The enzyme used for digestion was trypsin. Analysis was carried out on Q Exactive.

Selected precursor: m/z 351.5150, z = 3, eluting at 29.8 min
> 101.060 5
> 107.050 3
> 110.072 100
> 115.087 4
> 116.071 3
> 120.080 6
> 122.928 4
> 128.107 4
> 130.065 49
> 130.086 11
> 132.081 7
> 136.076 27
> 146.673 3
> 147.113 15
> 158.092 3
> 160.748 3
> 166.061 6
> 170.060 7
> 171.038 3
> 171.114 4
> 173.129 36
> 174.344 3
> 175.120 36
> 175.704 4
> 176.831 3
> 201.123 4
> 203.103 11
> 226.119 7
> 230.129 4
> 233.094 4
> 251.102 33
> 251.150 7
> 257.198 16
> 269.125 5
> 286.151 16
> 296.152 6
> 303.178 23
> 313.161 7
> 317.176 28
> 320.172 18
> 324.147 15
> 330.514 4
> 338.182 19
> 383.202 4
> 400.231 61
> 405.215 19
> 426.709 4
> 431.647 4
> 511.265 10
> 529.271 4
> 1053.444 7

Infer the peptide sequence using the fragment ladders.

The precursor at m/z 351.5150 with charge 3+ has a neutral mass of 1051.523 Da.

y series, C-terminal residue first, counted from water plus a proton (19.018):
y1 175.120: +156.102 = R
y2 303.178: +128.058 = Q
y3 400.231: +97.053 = P
y4 529.271: +129.040 = E
Between the last y ion and the whole peptide (MH+): 523.26 = residues left unassigned

b ladder from the N-terminus, baseline proton = 1.007:
b2 201.123: +200.116 = possibly L/I + S, or T + V
b3 338.182: +137.059 = H

The complement of y 529.271 lies 186.08 from b 338.182: W

That gives (200.116 Da)HWEPQR; these steps do not settle the rest.

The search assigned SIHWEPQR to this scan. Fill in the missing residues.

Gap 200.116 -> SI (200.116)
Whole peptide: calculated 1051.520 Da, measured 1051.523.

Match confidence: 0.99
Fragment annotation: 175.120 y1, 303.178 y2, 400.231 y3, 529.271 y4, 426.709 y6++, 201.123 b2, 338.182 b3, 158.092 y1-NH3, 286.151 y2-NH3, 383.202 y3-NH3, 511.265 y4-H2O, 320.172 b3-H2O, 173.129 a2, 226.119 int PQ, 251.150 int IH, 296.152 int HW-CO, 324.147 int HW, 110.072 imm H